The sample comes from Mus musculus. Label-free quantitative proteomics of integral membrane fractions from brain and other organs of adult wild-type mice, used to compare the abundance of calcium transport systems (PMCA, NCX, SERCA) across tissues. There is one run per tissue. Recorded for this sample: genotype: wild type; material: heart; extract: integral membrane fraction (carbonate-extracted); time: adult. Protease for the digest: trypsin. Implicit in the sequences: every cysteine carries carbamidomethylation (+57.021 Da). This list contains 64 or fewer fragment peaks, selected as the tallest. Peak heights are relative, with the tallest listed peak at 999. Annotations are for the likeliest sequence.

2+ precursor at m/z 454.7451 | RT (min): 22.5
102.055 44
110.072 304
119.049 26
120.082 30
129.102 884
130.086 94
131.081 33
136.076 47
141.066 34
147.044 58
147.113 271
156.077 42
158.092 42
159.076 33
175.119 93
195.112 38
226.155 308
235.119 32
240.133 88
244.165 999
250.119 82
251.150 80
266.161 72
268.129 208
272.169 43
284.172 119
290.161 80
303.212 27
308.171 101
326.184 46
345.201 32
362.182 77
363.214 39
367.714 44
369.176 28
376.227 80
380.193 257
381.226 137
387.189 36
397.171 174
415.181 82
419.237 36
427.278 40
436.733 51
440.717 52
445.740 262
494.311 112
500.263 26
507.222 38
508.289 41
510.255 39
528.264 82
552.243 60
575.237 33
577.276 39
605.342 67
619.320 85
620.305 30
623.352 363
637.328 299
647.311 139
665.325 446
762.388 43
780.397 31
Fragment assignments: 102.055 (immonium E), 110.072 (immonium H), 129.102 (y1-H2O), 130.086 (y1-NH3), 147.113 (y1), 226.155 (y2-H2O), 235.119 (int(HP)), 244.165 (y2), 251.150 (int(LH)), 268.129 (b2-H2O), 362.182 (int(ELH-H2O)), 363.214 (y3-H2O), 367.714 (y6-NH3++), 376.227 (y6++), 380.193 (int(ELH)), 381.226 (y3), 387.189 (a3), 397.171 (b3-H2O), 415.181 (b3), 445.740 (prec-H2O++), 494.311 (y4), 508.289 (int(KELH)), 510.255 (b4-H2O), 528.264 (b4), 605.342 (y5-H2O), 623.352 (y5), 637.328 (a5), 647.311 (b5-H2O), 665.325 (b5), 762.388 (b6)
Proposed peptides:
1. [+27.9949]-EKELHPK [0.90]
Monoisotopic mass: 907.4763 Da; Explained intensity: 78%; Neutral mass: 907.476 Da